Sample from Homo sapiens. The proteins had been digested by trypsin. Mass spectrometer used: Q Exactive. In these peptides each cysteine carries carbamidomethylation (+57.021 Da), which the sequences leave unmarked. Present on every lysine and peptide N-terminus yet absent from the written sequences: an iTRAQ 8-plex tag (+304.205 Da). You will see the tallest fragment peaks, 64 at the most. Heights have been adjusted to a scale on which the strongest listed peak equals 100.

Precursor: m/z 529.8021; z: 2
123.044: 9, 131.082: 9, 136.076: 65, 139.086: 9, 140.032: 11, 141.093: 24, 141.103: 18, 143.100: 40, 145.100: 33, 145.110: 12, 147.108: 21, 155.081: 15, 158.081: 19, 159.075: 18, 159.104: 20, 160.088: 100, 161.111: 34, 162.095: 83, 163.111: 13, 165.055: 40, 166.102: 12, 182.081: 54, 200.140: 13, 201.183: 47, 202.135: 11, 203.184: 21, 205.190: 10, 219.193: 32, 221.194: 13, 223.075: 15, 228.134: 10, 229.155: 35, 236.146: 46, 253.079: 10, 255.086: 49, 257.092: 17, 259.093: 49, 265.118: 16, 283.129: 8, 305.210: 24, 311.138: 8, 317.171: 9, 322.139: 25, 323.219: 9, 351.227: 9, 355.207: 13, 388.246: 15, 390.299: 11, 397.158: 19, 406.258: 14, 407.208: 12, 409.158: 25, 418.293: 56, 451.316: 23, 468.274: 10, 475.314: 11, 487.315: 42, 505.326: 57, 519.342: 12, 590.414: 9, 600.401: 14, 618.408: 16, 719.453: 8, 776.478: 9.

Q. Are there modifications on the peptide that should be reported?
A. No reportable modification.

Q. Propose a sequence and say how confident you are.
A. LSITGTY
Posterior probability: 99%

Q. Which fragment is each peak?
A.
136.076	immonium Y
505.326	b2
418.293	b1
182.081	y1
487.315	b2-H2O
322.139	y3-H2O
305.210	whole tag
265.118	y2-H2O
618.408	b3
600.401	b3-H2O
390.299	a1
776.478	b5
590.414	a3
283.129	y2
719.453	b4